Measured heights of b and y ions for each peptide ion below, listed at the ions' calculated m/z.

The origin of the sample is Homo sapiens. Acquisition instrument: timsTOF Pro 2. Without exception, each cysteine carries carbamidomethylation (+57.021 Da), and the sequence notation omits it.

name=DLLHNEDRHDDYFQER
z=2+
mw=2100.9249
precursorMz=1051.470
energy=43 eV
Mass;Abundance;Annotation
342.202;88.1;b3
479.261;100.0;b4
579.289;76.9;y4
742.352;6.9;y5
837.374;45.6;b7
857.379;48.8;y6
993.475;62.5;b8
END

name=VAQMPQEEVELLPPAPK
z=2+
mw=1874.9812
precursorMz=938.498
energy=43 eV
Mass;Abundance;Annotation
299.171;42.2;b3
412.255;62.6;y4
430.212;32.6;b4
509.308;100.0;y5
655.323;14.1;b6
784.366;24.5;b7
864.519;21.6;y8
913.408;56.0;b8
1092.630;38.3;y10
1221.672;3.9;y11
1254.604;37.4;b11
1367.688;25.1;b12
1446.784;24.5;y13
END

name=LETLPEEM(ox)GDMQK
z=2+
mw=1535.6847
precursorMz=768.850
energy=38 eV
Mass;Abundance;Annotation
243.134;100.0;b2
344.182;83.2;b3
457.266;70.9;b4
725.296;85.7;y6
854.338;45.9;y7
983.381;46.4;y8
1016.461;63.8;b9
1080.434;53.6;y9
1193.518;50.0;y10
1294.565;44.4;y11
END

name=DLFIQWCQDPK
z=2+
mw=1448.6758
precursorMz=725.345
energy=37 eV
Mass;Abundance;Annotation
244.166;69.3;y2
376.187;100.0;b3
487.251;67.5;y4
489.271;36.5;b4
617.329;48.7;b5
647.282;44.4;y5
833.361;58.8;y6
961.420;57.4;y7
1074.504;27.1;y8
1221.572;27.4;y9
END

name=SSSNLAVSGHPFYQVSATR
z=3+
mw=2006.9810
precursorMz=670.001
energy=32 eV
Mass;Abundance;Annotation
347.204;35.3;y3
376.146;51.8;b4
489.230;100.0;b5
533.304;49.0;y5
534.777;74.1;y9++
560.267;41.3;b6
603.307;73.1;y10++
631.817;9.1;y11++
659.336;47.9;b7
661.363;37.4;y6
675.333;96.9;y12++
724.868;56.0;y13++
760.386;85.0;y14++
816.928;16.4;y15++
824.426;94.4;y7
873.950;33.9;y16++
917.442;43.7;b18++
917.466;44.8;y17++
940.448;38.5;b10
960.982;52.8;y18++
971.495;23.8;y8
1068.547;54.2;y9
1205.606;21.3;y10
END

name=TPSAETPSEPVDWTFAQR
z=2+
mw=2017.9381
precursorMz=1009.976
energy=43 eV
Mass;Abundance;Annotation
357.177;100.0;b4
374.215;73.7;y3
486.219;65.1;b5
587.267;95.0;b6
684.320;42.4;b7
771.352;40.9;b8
900.395;55.0;b9
1119.558;50.5;y9
1432.686;48.0;y12
END

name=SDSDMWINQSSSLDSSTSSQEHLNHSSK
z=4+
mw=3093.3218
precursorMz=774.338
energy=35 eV
Mass;Abundance;Annotation
405.125;100.0;b4
536.166;17.1;b5
627.297;37.2;y11++
677.821;73.6;y12++
721.337;41.6;y13++
722.245;60.6;b6
764.853;54.3;y14++
822.366;28.6;y15++
822.422;28.6;y7
835.329;31.6;b7
922.424;37.9;y17++
949.372;46.9;b8
951.464;47.2;y8
965.940;53.5;y18++
1009.456;36.8;y19++
1073.486;28.2;y20++
1130.507;42.0;y21++
1164.463;31.6;b10
1187.049;49.1;y22++
1205.490;35.7;b22++
END

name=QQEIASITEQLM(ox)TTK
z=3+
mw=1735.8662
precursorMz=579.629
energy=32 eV
Mass;Abundance;Annotation
349.208;86.7;y3
433.718;51.8;y7++
496.244;97.4;y4
570.288;38.1;b5
609.328;24.3;y5
657.320;100.0;b6
737.386;16.4;y6
770.404;31.0;b7
866.429;63.3;y7
871.452;49.1;b8
967.477;47.8;y8
END

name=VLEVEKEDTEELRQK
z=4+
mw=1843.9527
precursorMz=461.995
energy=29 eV
Mass;Abundance;Annotation
431.272;27.8;y3
509.762;37.5;y8++
544.357;100.0;y4
574.283;37.3;y9++
638.331;35.1;y10++
673.399;11.8;y5
702.852;26.4;y11++
752.386;23.8;y12++
802.442;58.5;y6
816.907;38.2;y13++
903.489;13.0;y7
1018.516;20.0;y8
1147.559;20.5;y9
1404.697;17.0;y11
END

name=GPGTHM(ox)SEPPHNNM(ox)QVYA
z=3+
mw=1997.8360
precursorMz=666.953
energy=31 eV
Mass;Abundance;Annotation
253.118;41.4;y2
313.151;57.6;b4
504.216;48.0;b10++
572.746;45.4;b11++
686.789;57.6;b13++
760.306;51.3;b14++
813.320;35.4;b8
824.336;47.3;b15++
873.870;100.0;b16++
1144.484;29.5;b11
END

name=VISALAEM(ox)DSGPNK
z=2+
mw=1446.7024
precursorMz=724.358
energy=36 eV
Mass;Abundance;Annotation
261.156;75.1;y2
300.192;79.2;b3
358.208;69.8;y3
371.229;88.6;b4
484.313;72.5;b5
555.350;100.0;b6
617.289;73.1;y6
684.393;30.9;b7
764.324;80.5;y7
831.428;26.2;b8
964.404;85.9;y9
1077.488;36.2;y10
1148.525;74.5;y11
1187.561;51.7;b12
1235.557;24.8;y12
END